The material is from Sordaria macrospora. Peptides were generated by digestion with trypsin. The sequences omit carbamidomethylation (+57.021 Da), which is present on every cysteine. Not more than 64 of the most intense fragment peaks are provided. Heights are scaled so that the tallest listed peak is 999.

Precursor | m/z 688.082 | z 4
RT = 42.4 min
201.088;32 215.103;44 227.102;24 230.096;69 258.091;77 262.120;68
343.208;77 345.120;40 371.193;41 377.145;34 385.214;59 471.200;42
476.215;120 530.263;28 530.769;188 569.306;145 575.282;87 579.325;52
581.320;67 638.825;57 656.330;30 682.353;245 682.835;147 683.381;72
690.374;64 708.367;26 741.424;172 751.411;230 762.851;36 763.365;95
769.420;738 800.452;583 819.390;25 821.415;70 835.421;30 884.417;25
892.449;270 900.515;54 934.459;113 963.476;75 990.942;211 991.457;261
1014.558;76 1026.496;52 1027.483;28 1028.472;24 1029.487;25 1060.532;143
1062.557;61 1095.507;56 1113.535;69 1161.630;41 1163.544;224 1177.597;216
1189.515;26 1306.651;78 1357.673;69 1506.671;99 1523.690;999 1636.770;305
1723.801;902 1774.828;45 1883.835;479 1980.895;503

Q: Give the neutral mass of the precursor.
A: 2748.299 Da, the result of (m/z minus 1.00728) times 4.

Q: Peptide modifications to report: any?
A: No, there is none to report.

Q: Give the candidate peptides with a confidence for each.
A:
- VSRPELSPCSLCGESRPEEQYLR, 99%

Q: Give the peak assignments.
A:
1523.690 → y12
1723.801 → y14
769.420 → b7
1980.895 → y16
1883.835 → y15
1636.770 → y13
751.411 → b7-H2O
1177.597 → y9
990.942 → y16 2+
741.424 → a7
569.306 → b5
934.459 → y7
1506.671 → y12-NH3
575.282 → y14 3+
1306.651 → y10
258.091 → internal PC
343.208 → b3
1113.535 → b10
230.096 → internal PC-CO
385.214 → b7 2+
1095.507 → b10-H2O
1026.496 → b9
579.325 → y4
345.120 → internal SPC
708.367 → y5
819.390 → y6-H2O
227.102 → internal PE

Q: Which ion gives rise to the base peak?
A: m/z 1523.690, ion y12, the last 12 residues (CGESRPEEQYLR), charge 1+.

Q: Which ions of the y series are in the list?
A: y4, y5, y7, y9, y10, y12, y13, y14, y15 and y16.